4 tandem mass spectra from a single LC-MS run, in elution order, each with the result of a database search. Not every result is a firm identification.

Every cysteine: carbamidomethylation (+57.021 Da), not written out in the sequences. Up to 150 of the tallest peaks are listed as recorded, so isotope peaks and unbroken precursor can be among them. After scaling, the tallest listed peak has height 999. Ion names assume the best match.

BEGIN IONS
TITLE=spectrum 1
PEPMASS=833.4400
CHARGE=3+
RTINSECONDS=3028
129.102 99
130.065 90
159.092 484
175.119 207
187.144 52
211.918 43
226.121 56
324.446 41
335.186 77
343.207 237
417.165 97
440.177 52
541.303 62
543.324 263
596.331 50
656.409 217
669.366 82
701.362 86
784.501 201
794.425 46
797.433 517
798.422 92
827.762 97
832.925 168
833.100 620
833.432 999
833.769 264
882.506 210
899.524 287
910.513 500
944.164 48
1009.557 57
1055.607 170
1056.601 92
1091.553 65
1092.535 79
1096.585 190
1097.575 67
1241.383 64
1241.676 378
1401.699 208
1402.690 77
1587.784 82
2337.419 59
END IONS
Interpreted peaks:
159.092,immonium W
175.119,y1
335.186,b7++
343.207,y3
541.303,b5
543.324,y5
656.409,y6
669.366,b7
701.362,y13++
784.501,y7
797.433,b8
833.100,precursor+++
833.432,precursor+++ 13C
833.769,precursor+++ 13C2
882.506,y8-NH3
899.524,y8
910.513,b9
1055.607,y10
1056.601,y10 13C
1096.585,b10
1241.676,y12
1401.699,y13
1402.690,y13 13C
1587.784,y14
Call: RALAEGAQIWCGEGVDKLSLPAR with an M+1 precursor
Confidence: confident, 99%

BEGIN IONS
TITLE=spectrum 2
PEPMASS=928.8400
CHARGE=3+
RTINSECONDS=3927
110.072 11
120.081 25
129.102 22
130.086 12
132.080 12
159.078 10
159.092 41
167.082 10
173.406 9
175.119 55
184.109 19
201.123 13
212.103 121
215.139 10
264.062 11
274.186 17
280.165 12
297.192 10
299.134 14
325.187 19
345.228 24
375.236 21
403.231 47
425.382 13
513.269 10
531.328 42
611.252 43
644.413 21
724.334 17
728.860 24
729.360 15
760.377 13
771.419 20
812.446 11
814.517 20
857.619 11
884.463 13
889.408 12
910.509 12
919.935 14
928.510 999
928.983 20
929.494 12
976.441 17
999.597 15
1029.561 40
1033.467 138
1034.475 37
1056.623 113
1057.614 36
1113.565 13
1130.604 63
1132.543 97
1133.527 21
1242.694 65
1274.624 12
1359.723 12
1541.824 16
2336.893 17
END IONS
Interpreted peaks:
159.092,immonium W
175.119,y1
215.139,b2
299.134,int PSN
375.236,y3
531.328,y5
644.413,y6
771.419,b14++
814.517,y8
884.463,b16-NH3++
928.510,precursor+++
999.597,y10
1029.561,b9
1056.623,y11
1113.565,b10-NH3
1130.604,b10
1242.694,y12
1541.824,b14
Call: TLELRETSVTPSNLWGGQGLLGVSIR with an M+1 precursor
Confidence: probable, 90%

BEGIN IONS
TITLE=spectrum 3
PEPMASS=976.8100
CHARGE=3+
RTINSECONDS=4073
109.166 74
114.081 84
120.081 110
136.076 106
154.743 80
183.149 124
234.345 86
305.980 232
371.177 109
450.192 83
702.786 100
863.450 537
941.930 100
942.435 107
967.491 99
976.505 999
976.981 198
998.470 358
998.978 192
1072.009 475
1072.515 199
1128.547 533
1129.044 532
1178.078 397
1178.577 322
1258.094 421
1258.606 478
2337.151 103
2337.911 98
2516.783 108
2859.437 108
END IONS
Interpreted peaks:
120.081,immonium F
136.076,immonium Y
941.930,y15++
942.435,y15++ 13C
998.470,y16++
998.978,y16++ 13C
1072.009,y17++
1072.515,y17++ 13C
1128.547,y18++
1129.044,y18++ 13C
1178.078,y19++
1178.577,y19++ 13C
1258.094,y20++
1258.606,y20++ 13C
2337.151,y19-H2O
Call: SDPLCVLFLNTSGQQWYEVERTER with an M+1 precursor
Confidence: probable, 90%

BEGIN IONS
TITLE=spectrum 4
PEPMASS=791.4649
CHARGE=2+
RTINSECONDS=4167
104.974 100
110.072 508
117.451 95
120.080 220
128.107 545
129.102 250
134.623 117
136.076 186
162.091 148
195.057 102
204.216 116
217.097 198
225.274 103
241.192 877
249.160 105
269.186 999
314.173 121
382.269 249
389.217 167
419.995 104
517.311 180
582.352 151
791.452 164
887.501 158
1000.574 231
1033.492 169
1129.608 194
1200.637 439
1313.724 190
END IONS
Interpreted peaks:
128.107,a1
129.102,y1-H2O
241.192,a2
269.186,b2
314.173,int LAE
382.269,b3
389.217,y4
517.311,y5
582.352,b5
887.501,y8
1000.574,y9
1129.608,y10
1200.637,y11
1313.724,y12
Call: [+42.0106]-ILLAELEQLKGQGK
Confidence: likely, 75%

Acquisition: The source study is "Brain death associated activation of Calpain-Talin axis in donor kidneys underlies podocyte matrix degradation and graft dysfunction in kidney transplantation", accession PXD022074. Species sampled: Homo sapiens. Conditions of this sample: run type: fraction series; material: kidney cortex biopsy, pooled; fraction: gel slice 13. The protease used was trypsin. For these measurements the instrument was Q Exactive HF.